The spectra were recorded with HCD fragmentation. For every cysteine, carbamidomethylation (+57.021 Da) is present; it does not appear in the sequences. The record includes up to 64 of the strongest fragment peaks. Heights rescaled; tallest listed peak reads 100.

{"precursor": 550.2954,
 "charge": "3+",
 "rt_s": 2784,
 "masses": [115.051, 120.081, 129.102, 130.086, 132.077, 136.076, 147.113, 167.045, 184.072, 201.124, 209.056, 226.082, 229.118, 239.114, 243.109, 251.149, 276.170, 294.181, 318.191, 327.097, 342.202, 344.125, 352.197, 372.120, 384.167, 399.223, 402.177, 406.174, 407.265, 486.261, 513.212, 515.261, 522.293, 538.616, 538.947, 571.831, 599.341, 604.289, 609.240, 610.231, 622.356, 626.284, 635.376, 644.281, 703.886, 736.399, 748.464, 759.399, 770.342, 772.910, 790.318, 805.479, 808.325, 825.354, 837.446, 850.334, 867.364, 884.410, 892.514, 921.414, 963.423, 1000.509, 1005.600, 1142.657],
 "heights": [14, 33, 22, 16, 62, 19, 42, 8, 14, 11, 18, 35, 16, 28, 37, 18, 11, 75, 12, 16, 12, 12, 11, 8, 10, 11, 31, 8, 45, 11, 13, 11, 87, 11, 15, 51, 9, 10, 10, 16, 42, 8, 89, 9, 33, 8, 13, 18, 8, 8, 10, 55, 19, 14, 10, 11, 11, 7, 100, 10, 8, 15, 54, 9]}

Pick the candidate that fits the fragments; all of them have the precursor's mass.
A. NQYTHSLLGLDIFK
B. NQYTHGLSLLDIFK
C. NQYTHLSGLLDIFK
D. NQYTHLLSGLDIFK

C

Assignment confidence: high
Fragment ions: 147.113: y1 | 294.181: y2 | 407.265: y3 | 522.293: y4 | 635.376: y5 | 318.191: y5^2 | 748.464: y6 | 805.479: y7 | 892.514: y8 | 1005.600: y9 | 1142.657: y10 | 571.831: y10^2 | 622.356: y11^2 | 703.886: y12^2 | 243.109: b2 | 406.174: b3 | 644.281: b5 | 129.102: y1-18 | 130.086: y1-17 | 276.170: y2-18 | 759.399: y13-17^2 | 226.082: b2-17 | 201.124: int(LS) | 229.118: int(LD) | 239.114: int(TH) | 251.149: int(HL) | 342.202: int(LLD) | 352.197: int(THL) | 384.167: int(YTH-18) | 399.223: int(GLLD) | 402.177: int(YTH) | 515.261: int(YTHL) | 120.081: imm(F) | 136.076: imm(Y)